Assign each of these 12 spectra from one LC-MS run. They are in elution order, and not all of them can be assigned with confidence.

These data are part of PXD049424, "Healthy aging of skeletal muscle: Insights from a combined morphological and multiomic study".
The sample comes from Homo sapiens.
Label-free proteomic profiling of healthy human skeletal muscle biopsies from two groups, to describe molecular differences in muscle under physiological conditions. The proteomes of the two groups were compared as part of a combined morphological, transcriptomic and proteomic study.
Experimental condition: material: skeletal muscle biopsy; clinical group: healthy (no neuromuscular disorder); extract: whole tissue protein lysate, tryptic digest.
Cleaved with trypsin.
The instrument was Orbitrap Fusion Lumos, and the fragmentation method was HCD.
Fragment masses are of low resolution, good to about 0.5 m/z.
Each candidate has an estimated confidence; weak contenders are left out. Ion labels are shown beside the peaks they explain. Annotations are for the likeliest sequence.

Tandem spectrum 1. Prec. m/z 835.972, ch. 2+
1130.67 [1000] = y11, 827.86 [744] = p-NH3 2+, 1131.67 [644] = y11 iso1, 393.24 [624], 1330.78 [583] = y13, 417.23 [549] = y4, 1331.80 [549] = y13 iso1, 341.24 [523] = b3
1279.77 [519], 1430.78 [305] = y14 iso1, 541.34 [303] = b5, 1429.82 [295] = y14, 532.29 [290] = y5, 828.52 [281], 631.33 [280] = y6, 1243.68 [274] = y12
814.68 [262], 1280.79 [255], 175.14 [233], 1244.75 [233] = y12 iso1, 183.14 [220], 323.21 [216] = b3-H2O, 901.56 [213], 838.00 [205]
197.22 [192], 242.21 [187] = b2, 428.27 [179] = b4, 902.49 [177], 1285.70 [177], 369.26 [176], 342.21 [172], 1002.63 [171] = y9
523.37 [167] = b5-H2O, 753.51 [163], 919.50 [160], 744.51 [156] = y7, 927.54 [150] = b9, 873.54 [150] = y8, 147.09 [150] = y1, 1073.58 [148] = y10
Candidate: KLVSIGAEEIVDGNVK (0.99)
Theoretical neutral mass: 1669.9251 Da | Intensity explained: 67%

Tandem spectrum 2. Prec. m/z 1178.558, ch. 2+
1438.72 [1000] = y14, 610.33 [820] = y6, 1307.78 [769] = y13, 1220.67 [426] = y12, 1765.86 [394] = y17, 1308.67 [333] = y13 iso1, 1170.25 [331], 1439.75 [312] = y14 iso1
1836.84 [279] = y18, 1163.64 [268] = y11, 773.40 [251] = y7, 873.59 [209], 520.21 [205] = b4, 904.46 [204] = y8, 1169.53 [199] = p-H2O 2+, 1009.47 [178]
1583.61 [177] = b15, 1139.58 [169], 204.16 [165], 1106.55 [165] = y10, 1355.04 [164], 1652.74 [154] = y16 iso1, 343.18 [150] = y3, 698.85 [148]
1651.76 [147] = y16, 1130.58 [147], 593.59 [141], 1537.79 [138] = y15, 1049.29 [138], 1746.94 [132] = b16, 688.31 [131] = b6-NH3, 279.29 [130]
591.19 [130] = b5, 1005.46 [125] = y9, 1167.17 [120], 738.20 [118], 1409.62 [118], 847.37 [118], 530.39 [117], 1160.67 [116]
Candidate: KDLYANNVMSGGTTMYPGIAD[-18.0106]R (0.80)

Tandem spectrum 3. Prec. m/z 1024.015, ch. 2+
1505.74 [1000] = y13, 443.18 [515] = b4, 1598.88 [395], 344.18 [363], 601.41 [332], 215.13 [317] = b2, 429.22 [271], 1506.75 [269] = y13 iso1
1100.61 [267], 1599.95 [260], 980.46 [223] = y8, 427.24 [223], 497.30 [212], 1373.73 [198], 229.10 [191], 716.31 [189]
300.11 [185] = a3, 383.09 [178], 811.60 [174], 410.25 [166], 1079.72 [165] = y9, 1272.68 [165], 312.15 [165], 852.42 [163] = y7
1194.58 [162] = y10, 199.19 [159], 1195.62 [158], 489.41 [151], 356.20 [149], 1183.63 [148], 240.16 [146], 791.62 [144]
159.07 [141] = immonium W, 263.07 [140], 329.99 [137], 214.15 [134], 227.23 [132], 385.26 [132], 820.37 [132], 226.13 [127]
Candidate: VDIDVPDVDVQGPDWHLK (0.90)
Theoretical neutral mass: 2046.0058 Da | Intensity explained: 35%

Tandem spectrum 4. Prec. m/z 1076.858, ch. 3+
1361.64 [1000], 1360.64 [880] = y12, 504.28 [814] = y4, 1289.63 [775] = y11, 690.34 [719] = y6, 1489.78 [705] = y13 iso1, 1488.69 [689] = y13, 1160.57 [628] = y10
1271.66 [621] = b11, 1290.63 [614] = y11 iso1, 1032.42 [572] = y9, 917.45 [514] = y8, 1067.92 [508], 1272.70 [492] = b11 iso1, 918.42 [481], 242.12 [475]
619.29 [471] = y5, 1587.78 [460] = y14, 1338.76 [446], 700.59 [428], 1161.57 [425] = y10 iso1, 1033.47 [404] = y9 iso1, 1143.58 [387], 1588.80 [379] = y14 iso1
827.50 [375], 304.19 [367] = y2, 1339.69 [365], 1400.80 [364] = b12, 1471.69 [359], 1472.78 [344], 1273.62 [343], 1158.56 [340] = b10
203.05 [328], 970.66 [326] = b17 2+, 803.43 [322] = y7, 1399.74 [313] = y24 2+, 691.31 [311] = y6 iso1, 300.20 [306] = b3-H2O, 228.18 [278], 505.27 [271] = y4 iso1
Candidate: MVSLLQEKNDLQ[+0.9840]LQVQAEQDNLADAEER (0.45) / MVSLLQEKNDLQLQVQAEQDN[+0.9840]LADAEER (0.15) / MVSLLQEKNDLQLQVQ[+0.9840]AEQDNLADAEER (0.10) / MVSLLQEKNDLQLQ[+0.9840]VQAEQDNLADAEER (0.10)
The peaks do not settle the modification site.

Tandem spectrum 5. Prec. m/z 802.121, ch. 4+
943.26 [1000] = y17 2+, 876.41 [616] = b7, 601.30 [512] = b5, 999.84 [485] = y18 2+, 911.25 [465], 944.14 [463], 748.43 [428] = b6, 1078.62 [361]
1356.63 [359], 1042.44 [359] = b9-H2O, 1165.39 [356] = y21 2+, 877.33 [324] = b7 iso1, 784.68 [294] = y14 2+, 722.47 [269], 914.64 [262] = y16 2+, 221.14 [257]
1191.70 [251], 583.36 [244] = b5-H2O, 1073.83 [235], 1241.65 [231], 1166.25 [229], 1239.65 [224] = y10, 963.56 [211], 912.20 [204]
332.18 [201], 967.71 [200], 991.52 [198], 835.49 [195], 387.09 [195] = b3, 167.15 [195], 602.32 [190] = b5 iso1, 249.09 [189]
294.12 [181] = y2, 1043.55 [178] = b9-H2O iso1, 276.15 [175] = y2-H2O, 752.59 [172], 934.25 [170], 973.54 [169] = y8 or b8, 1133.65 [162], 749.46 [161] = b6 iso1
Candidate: C[+57.0215]PETLFQPSFIGMESAGIHETTYNSIM[+15.9949]K via the M+1 peak (0.40) / C[+57.0215]PETLFQ[+0.9840]PSFIGMESAGIHETTYNSIM[+15.9949]K (0.10) / C[+57.0215]PETLFQPSFIGMESAGIHETTYN[+0.9840]SIM[+15.9949]K (0.05)

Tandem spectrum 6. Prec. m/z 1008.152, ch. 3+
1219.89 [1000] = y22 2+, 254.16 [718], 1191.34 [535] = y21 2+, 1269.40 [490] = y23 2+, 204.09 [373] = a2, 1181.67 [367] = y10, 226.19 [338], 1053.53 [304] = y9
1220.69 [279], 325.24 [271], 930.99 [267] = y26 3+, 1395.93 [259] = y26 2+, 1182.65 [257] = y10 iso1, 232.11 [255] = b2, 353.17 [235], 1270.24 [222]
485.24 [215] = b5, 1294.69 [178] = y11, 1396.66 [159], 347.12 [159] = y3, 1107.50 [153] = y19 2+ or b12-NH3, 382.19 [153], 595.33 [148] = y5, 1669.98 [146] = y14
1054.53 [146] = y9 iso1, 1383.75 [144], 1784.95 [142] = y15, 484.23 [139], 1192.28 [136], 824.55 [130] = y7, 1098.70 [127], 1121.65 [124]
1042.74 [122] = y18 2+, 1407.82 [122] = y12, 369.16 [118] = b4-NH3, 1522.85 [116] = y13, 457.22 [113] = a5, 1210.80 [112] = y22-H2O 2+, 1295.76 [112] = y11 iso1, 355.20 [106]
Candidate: C[+57.0215]APGVVGPAEADIDFDIIKNDNDTFTVK via the M+1 peak (0.45)

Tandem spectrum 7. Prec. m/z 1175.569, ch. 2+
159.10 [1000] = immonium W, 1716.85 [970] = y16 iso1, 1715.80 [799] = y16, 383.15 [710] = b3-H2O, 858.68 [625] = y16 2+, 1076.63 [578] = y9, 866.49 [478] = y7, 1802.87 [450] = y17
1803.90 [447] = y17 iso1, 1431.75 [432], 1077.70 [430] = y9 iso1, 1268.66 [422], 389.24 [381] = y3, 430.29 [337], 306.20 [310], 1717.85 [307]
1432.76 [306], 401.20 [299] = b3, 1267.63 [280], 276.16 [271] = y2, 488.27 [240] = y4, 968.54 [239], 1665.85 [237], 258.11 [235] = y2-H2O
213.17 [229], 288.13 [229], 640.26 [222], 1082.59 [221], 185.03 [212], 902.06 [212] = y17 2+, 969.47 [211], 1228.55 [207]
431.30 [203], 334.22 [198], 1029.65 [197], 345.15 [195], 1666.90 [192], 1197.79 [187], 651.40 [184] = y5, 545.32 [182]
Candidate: LTWFSPEDD[-18.0106]GGSPITNYVIEK (0.15) / LTWFSPED[-18.0106]DGGSPITNYVIEK (0.15) / LTWFSPEDDGGS[-18.0106]PITNYVIEK (0.05)
The peaks do not settle the modification site.

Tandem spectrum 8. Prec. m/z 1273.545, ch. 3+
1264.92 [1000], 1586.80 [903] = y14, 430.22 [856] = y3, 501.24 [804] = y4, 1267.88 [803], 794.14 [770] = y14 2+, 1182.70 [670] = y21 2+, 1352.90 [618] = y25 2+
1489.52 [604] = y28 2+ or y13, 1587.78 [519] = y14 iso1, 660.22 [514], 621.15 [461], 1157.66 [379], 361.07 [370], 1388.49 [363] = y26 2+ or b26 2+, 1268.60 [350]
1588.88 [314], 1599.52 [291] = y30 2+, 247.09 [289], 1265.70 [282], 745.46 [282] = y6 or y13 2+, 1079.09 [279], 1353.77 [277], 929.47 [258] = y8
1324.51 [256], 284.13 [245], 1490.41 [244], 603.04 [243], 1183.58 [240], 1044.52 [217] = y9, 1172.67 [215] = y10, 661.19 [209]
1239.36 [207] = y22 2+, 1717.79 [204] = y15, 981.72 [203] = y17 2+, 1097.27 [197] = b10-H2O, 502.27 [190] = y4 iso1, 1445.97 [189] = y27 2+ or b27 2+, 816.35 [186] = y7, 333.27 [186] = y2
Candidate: [+27.9949]-MM[+15.9949]NNSGYSDAGLGLGDETDEMPSTEKDLAEDAPWK (0.50) / [+27.9949]-M[+15.9949]MNNSGYSDAGLGLGDETDEMPSTEKDLAEDAPWK (0.10)
The peaks do not settle the modification site.

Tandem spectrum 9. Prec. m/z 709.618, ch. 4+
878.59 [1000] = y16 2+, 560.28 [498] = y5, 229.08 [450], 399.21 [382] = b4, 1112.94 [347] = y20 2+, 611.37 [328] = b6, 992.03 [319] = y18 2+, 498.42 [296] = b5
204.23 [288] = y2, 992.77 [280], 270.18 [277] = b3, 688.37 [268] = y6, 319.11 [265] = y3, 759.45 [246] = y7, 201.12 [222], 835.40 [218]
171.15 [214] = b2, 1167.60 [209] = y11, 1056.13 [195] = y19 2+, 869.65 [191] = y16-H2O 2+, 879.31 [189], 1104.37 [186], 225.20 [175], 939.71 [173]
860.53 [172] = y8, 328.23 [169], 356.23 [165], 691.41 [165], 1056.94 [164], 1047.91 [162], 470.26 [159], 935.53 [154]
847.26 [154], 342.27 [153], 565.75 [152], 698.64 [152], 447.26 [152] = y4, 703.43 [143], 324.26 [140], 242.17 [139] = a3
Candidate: GLVEVIIQNLSEEDKGSYTAQLQDGK via the M+1 peak (0.98)
Theoretical neutral mass: 2833.4345 Da | Intensity explained: 60%

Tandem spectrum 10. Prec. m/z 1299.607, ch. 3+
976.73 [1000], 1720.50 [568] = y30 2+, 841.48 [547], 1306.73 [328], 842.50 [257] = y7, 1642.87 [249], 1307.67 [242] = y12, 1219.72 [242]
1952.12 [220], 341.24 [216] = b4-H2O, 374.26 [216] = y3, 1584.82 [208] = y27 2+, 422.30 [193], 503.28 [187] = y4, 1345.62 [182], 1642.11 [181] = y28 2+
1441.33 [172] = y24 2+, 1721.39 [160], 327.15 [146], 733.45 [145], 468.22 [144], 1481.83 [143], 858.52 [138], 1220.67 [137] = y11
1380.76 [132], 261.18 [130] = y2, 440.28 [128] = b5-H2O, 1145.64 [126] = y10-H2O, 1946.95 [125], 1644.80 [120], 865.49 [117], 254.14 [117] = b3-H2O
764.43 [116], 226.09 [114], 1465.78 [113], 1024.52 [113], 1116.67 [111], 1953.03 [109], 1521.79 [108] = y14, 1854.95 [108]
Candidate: GTISVGVDATDLFDRYDEEYEDVSGSSFPQ[+0.9840]IEINK (0.50) / GTISVGVDATDLFDRYDEEYEDVSGSSFPQIEINK via the M+1 peak (0.10)
The extra dalton could be deamidation or an isotope peak.

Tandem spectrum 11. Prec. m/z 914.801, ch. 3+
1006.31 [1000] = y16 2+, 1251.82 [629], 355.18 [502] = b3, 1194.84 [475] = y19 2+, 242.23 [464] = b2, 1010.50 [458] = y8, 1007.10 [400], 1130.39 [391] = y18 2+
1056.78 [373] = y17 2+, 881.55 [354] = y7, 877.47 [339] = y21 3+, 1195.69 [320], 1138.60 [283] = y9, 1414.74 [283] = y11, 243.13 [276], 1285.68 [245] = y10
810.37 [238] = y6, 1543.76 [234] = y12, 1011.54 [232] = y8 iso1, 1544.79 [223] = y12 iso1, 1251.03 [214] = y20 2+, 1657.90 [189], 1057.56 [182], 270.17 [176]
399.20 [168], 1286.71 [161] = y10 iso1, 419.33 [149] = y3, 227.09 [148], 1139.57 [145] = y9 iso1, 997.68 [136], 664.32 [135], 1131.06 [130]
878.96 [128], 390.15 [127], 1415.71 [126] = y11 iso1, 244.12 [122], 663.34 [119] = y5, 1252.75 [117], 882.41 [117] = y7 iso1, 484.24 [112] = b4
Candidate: IKIEFTPEQIEEFKEAFMLFD[-18.0106]R (0.85)
Theoretical neutral mass: 2741.3775 Da | Intensity explained: 68%

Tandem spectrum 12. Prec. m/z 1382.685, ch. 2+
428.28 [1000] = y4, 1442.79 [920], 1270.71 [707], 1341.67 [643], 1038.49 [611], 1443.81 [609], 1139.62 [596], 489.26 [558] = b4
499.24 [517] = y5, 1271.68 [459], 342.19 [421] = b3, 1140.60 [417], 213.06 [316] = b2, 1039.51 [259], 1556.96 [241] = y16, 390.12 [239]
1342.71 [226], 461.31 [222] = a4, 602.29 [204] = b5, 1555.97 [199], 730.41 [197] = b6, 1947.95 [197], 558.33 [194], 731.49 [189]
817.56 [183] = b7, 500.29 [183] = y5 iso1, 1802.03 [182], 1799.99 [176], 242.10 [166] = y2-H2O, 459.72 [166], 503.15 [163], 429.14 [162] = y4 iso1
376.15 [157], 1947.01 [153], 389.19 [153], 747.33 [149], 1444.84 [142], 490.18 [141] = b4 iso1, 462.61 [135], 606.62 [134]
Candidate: IVEFLQSFDEITAMTGDGVN[-17.0265]DAPALK (0.35)